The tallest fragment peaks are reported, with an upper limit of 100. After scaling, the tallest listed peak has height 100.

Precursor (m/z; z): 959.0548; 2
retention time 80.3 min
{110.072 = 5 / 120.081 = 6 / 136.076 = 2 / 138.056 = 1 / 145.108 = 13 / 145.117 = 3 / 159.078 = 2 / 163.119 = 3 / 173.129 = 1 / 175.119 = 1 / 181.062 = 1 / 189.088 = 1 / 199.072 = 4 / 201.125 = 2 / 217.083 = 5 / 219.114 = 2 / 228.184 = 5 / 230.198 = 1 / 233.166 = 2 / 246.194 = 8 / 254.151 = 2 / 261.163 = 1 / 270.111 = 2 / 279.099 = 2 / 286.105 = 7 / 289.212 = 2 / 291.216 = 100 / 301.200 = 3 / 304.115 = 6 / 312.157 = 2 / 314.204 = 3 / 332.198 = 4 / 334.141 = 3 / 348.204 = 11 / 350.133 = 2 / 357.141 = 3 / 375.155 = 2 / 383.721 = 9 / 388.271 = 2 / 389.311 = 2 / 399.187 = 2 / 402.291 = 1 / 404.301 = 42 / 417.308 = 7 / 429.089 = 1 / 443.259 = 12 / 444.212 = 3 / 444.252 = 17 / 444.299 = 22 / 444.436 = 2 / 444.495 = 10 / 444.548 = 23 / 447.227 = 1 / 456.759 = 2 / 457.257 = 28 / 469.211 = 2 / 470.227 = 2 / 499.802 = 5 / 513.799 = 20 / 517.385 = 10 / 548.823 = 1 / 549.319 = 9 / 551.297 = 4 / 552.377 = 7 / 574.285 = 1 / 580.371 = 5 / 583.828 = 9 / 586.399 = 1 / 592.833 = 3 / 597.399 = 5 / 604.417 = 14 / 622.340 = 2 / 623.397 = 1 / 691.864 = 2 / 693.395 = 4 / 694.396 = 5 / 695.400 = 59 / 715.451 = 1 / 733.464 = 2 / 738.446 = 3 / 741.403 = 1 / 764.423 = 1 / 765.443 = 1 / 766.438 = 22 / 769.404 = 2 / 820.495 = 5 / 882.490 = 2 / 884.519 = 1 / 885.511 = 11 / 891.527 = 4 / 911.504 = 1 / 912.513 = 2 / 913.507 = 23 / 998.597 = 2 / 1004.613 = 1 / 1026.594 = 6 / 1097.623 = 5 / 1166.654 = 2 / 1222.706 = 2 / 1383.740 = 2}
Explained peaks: 291.216 [y1 +K(itraq4)], 404.301 [y2 +I], 517.385 [y3 +L], 604.417 [y4 +S], 733.464 [y5 +E], 820.495 [y6 +S], 891.527 [y7 +A], 1004.613 [y8 +L], 417.308 [b1 +(itraq4)-K(itraq4)], 580.371 [b2 +Y], 695.400 [b3 +D], 766.438 [b4 +A], 913.507 [b5 +F], 1026.594 [b6 +L], 513.799 [b6++], 1097.623 [b7 +A], 549.319 [b7++], 592.833 [b8++ +S], 715.451 [y5-H2O], 1166.654 [b8-H2O], 583.828 [b8-H2O++], 691.864 [b10-H2O++], 389.311 [a1], 552.377 [a2], 738.446 [a4], 885.511 [a5], 998.597 [a6], 159.078 [internal AS], 173.129 [internal SL-CO], 189.088 [internal SE-CO], 199.072 [internal SE-H2O], 201.125 [internal SL], 217.083 [internal SE], 219.114 [internal AF], 233.166 [internal FL-CO], 261.163 [internal FL], 279.099 [internal YD], 286.105 [internal SES-H2O], 304.115 [internal SES], 332.198 [internal AFL], 334.141 [internal DAF], 375.155 [internal ASES], 447.227 [internal DAFL], 120.081 [imm. F], 136.076 [imm. Y]
Likeliest peptide: (itraq4)-K(itraq4)YDAFLASESLIK(itraq4) (99%)
Theoretical neutral mass: 1916.0984 Da
Share of listed intensity explained: 63%
Bonds covered: 12 of 12
Taxon: Homo sapiens
Stretches of unproven order: none

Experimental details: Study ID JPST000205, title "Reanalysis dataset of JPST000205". The sample was prepared from Homo sapiens. Experimental condition: strain: HCT116; material: cells; health: colorectal cancer; itraq mix: metastatic clone (116, 117) vs non-metastatic parent clone (114, 115). Digestion of the proteins employed trypsin. Measurements were performed with LTQ Orbitrap Velos as the instrument.